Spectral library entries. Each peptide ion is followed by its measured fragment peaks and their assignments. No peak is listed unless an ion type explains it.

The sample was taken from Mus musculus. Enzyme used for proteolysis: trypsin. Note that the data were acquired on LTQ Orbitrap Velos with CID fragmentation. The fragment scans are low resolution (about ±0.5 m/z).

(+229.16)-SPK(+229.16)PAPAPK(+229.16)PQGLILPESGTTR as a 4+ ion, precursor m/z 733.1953
[690.81, 100] <b14+++>;
[996.31, 80] <y17++>;
[653.25, 77] <b13+++>;
[470.31, 53] <b5++>;
[521.37, 49] <y5>;
[804.11, 45] <b17+++>;
[747.34, 38] <y7>;
[872.05, 34] <y21+++>;
[1080.60, 31] <y19++>;
[911.88, 27] <y15++>;
[554.26, 26] <b7++>;
[1368.81, 19] <y13>;
[615.59, 18] <b12+++>;
[522.32, 17] <y5 M+1>;
[860.51, 17] <y8>;
[386.18, 17] <a2 or b3++>;
[919.42, 15] <b21+++>;
[973.56, 12] <y9>;
[1092.22, 12] <b15++>
Confidence in the match: 0.99

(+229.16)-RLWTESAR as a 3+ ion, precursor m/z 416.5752
[537.39, 100] <b7++>;
[501.79, 95] <b6++>;
[462.26, 66] <y4>;
[563.27, 62] <y5>;
[410.58, 60] <p-H2O+++>;
[333.21, 58] <y3>;
[458.27, 56] <b5++>;
[175.14, 39] <y1>;
[193.68, 25] <b1++>;
[668.42, 24] <b3-NH3>;
[657.43, 19] <a3>;
[393.87, 14] <b4++>;
[749.41, 13] <y6>;
[386.12, 10] <b1>
Confidence in the match: 0.99

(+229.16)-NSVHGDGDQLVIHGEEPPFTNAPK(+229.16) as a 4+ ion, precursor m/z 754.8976
[849.04, 100] <b22+++>;
[473.31, 26] <y2>;
[959.10, 24] <b16++>;
[825.32, 14] <b21+++>;
[733.11, 10] <b12++>;
[843.00, 9] <b22-H2O+++>;
[474.27, 6] <y2 M+1>;
[1129.67, 4] <b19++>;
[1180.30, 3] <b20++>;
[658.34, 3] <y4>;
[1007.65, 2] <b17++>;
[376.35, 2] <y1>;
[839.67, 2] <b6>
Confidence in the match: 0.99